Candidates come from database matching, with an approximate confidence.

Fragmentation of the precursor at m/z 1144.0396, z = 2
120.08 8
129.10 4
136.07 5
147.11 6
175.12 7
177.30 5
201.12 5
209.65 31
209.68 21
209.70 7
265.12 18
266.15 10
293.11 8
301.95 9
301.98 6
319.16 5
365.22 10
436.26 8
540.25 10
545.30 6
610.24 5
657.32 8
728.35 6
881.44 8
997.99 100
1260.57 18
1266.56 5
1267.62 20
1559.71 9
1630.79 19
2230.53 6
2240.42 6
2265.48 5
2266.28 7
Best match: EYPPAVAAEVTYDASEFKGDK
P(correct): 0.90
Formula: C103H151N23O36
Calculated monoisotopic mass: 2286.0692 Da
Precursor error: -2.0 ppm
Bonds covered: 7 of 20
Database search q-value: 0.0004
Measured neutral mass: 2286.065 Da
Order not shown by the fragments: E1-Y2, P3-V6, A8-V10, T11-D13, A14-K18, G19-D20
Peak identities: 147.11 y1 | 319.16 y3 | 881.44 y8 | 1260.57 y11 | 1559.71 y14 | 997.99 y19^2+ | 293.11 b2 | 657.32 b6 | 728.35 b7 | 129.10 y1-H2O | 540.25 b5-H2O | 265.12 a2 | 201.12 int VT | 266.15 int PPA | 365.22 int PPAV | 120.08 imm(F) | 136.07 imm(Y)

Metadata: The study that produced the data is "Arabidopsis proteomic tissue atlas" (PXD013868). The sample was obtained from Arabidopsis thaliana. Recorded for this sample: strain: Columbia-0; genotype: wild type. For digestion, trypsin was used. Fragmentation: HCD; instrument: Q Exactive HF.